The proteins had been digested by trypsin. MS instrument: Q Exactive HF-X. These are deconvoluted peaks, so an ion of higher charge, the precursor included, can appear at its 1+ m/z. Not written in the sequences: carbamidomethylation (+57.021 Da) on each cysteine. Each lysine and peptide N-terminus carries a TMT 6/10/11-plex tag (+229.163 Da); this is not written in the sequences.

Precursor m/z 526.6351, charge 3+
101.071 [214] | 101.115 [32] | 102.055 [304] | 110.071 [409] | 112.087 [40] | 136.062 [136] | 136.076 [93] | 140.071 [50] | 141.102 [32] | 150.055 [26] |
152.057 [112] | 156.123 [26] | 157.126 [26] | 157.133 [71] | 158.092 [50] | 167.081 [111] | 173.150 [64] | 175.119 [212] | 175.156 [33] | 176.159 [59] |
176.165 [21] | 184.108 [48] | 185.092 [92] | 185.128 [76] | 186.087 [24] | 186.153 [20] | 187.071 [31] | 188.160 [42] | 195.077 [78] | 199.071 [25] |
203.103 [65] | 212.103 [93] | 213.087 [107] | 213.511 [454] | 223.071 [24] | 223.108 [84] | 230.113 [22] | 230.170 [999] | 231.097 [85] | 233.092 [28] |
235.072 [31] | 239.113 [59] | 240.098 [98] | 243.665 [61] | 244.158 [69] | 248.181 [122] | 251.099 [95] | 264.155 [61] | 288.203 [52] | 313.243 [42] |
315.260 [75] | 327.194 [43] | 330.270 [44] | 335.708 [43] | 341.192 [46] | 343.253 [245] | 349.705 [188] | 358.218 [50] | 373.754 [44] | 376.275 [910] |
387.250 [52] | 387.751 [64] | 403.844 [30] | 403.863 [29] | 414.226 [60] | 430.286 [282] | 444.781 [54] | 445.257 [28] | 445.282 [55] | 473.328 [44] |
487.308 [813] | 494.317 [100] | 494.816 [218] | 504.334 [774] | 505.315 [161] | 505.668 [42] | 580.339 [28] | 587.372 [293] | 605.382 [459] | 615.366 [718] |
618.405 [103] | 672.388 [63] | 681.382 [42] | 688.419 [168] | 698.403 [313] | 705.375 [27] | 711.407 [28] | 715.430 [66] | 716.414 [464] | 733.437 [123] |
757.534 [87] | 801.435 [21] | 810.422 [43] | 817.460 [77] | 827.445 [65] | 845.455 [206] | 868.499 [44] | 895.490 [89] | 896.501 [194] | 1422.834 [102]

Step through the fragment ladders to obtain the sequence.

The neutral mass calculated from the precursor m/z 526.6351 and charge 3+ is 1576.883 Da.

Stepping through the y ions from the C-terminus, beginning from water plus a proton (19.018):
y1 376.275: +357.257 = K(+229.16)
y2 504.334: +128.059 = Q
y3 605.382: +101.048 = T
y4 733.437: +128.055 = Q
From: last y ion; to: whole peptide (MH+); difference: 844.45 = an unread stretch

b series, read from the N-terminus, beginning at a proton (1.007):
b1 343.253: +342.246 = L/I with the terminal +229.16
b2 430.286: +87.033 = S
b3 487.308: +57.022 = G
b4 615.366: +128.058 = Q
b5 716.414: +101.048 = T
b6 845.455: +129.041 = E

The matched peptide is LSGQTEQTQK, calculated mass 1576.883 Da. These steps cannot tell L from I.

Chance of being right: 0.99
Peak labels: y1 (376.275); y2 (504.334); y3 (605.382); y4 (733.437); b1 (343.253); b2 (430.286); b3 (487.308); b4 (615.366); b5 (716.414); b6 (845.455); y2-NH3++ (244.158); y3-H2O (587.372); y4-H2O (715.430); y4-H2O++ (358.218); b5-H2O (698.403); b6-H2O (827.445); a1 (315.260); a5 (688.419); a6 (817.460); internal GQ-CO (158.092); internal GQ (186.087); internal TE-CO (203.103); internal QT-H2O (212.103); internal TE-H2O (213.087); internal QT (230.113); internal TE (231.097); imm. Q (101.071); imm. E (102.055); tag ion (230.170)